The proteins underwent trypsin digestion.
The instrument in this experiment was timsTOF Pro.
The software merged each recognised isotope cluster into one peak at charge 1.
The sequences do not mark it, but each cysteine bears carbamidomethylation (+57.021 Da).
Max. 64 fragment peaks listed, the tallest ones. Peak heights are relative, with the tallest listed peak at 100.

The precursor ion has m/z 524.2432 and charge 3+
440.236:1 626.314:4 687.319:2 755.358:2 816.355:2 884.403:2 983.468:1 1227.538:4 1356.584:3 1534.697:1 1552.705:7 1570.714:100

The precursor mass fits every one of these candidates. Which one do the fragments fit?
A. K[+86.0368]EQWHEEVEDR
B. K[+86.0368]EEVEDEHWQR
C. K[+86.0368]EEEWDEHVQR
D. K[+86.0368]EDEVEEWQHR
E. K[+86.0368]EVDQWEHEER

Result: D, K[+86.0368]EDEVEEWQHR. b and y ions matched: 2 for A, 5 for B, 2 for C, 9 for D and 2 for E.

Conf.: probable
What each peak is: 440.236 -> y3, 626.314 -> y4, 755.358 -> y5, 884.403 -> y6, 983.468 -> y7, 1227.538 -> y9, 1356.584 -> y10, 687.319 -> b5, 816.355 -> b6, 1570.714 -> prec